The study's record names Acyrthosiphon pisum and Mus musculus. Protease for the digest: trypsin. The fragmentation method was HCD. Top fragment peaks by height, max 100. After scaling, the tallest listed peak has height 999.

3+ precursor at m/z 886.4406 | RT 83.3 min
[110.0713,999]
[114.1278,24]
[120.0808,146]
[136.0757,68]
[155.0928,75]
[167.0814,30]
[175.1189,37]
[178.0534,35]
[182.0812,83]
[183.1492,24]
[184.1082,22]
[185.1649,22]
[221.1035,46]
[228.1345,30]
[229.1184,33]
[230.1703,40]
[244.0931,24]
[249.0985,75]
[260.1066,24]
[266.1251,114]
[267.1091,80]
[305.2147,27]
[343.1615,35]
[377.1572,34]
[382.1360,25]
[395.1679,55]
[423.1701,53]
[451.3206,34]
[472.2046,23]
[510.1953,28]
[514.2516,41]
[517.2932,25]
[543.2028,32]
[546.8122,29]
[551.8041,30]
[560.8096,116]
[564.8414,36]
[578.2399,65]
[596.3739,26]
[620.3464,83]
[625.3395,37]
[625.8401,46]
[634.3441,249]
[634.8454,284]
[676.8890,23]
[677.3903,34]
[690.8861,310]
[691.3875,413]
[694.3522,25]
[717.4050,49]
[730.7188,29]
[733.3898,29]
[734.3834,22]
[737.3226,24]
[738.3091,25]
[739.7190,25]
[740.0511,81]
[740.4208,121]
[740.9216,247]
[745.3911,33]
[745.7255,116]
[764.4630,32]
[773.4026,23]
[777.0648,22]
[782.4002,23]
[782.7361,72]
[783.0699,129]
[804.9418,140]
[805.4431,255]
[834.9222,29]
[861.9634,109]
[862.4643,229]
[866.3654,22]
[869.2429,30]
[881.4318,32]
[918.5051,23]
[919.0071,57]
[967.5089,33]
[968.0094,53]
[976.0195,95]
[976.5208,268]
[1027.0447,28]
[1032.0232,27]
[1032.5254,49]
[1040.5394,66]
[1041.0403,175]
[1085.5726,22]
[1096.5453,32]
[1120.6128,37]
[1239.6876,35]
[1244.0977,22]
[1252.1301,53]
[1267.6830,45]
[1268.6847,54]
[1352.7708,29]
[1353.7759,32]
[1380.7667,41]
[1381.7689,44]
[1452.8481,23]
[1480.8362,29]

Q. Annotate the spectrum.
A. immonium H 110.0713, immonium F 120.0808, immonium Y 136.0757, y1 182.0812, cleaved tag 305.2147, internal VEN 343.1615, internal EHQ-H2O 377.1572, internal DEH 382.1360, internal EHQ 395.1679, y3-H2O 423.1701, internal ENLD 472.2046, internal DEHQ 510.1953, b6++ 517.2932, b7-H2O++ 551.8041, b7++ 560.8096, y4 578.2399, b8-H2O++ 625.3395, b8-H2O++ 13C 625.8401, b8++ 634.3441, b8++ 13C 634.8454, b9++ 690.8861, b9++ 13C 691.3875, b3-NH3 717.4050, b10++ 740.4208, b11++ 804.9418, b11++ 13C 805.4431, b12++ 861.9634, b13++ 918.5051, b14-NH3++ 967.5089, b14-NH3++ 13C 968.0094, b14++ 976.0195, b15-NH3++ 1032.0232, b15-NH3++ 13C 1032.5254, b15++ 1040.5394, b7 1120.6128, a8 1239.6876, b8 1267.6830, b8 13C 1268.6847, a9 1352.7708, a9 13C 1353.7759, b9 1380.7667, b9 13C 1381.7689

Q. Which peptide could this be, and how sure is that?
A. [+304.2071]-RLC[+57.0215]PTTSFLVENLDEHQMY
Posterior probability: 99%

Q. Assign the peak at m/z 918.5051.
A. The peak at m/z 918.5051 belongs to b13++, i.e. the first 13 residues (RLCPTTSFLVENL), charge 2+.

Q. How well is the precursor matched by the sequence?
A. The theoretical m/z is 886.4389, which gives an error of +1.9 ppm.